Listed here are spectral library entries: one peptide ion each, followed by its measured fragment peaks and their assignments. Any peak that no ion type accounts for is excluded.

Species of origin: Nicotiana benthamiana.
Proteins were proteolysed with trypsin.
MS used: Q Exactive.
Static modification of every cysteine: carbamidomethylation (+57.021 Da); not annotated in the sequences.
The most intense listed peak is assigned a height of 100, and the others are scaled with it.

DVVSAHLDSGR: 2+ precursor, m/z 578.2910
110.071	32	immonium H
158.092	6	y1-NH3
175.119	31	y1
187.108	100	a2
215.102	81	b2
240.133	8	internal VSA-H2O
251.149	6	internal HL
258.143	6	internal VSA
296.134	8	internal SAH
314.171	15	b3
319.172	50	y3
342.674	37	y6^2
378.193	14	y7^2
383.191	11	b4-H2O
401.203	6	b4
421.709	36	y8^2
434.199	22	y4
454.230	6	b5-H2O
471.243	49	y9^2
520.775	8	y10^2
547.283	36	y5
609.299	6	b6
684.341	46	y6
755.381	25	y7
842.410	77	y8
941.478	34	y9
Confidence: very strong

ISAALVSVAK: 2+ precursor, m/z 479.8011
129.102	100	y1-H2O
130.086	11	y1-NH3
147.113	17	y1
173.128	34	a2
183.113	23	b2-H2O
200.139	10	y2-H2O
201.123	29	b2
218.150	13	y2
230.113	13	internal SAA
254.150	13	b3-H2O
256.165	7	internal AAL
343.199	10	b4
404.250	19	y4
503.318	18	y5
616.400	19	y6
687.440	18	y7
758.476	27	y8
845.509	36	y9
Confidence: very strong

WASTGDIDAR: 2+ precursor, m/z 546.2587
112.087	3	immonium R-NH3
159.091	84	immonium W
171.076	4	internal ST-H2O
175.119	28	y1
189.086	4	internal ST
230.129	48	a2
246.156	100	y2
258.123	25	b2
345.155	5	b3
361.183	8	y3
474.267	22	y4
589.296	6	y5
646.314	24	y6
747.362	24	y7
816.382	4	y8-H2O
834.394	83	y8
887.421	5	y9-H2O
905.431	40	y9
Confidence: very strong

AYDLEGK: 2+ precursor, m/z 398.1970
101.108	1	immonium K
102.055	2	immonium E
129.102	20	y1-H2O
130.086	6	y1-NH3
136.076	100	immonium Y
147.113	9	y1
186.124	6	y2-H2O
187.107	2	y2-NH3
201.123	12	internal DL-CO
204.134	32	y2
207.113	55	a2
215.139	2	internal LE-CO
229.118	8	internal DL
235.107	5	b2
243.134	2	internal LE
251.104	2	internal YD-CO
279.097	6	internal YD
315.166	15	y3-H2O
333.176	11	y3
350.136	2	b3
358.160	1	internal DLE
415.183	1	internal DLEG
446.261	11	y4
543.277	2	y5-H2O
544.264	2	y5-NH3
561.287	31	y5
724.352	7	y6
Confidence: very strong

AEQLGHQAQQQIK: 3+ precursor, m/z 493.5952
101.071	38	immonium Q
102.055	64	immonium E
110.071	39	immonium H
129.102	42	y1-H2O
130.086	33	y1-NH3
147.113	52	y1
173.092	100	a2
201.087	50	b2
260.196	25	y2
308.170	16	internal LGH
323.145	10	internal GHQ
490.767	21	y8^2
519.278	41	y9^2
575.818	24	y10^2
618.302	11	b6-H2O
631.338	43	y11-NH3^2
695.359	12	y12-H2O^2
826.438	13	y7-NH3
843.465	21	y7
Confidence: very strong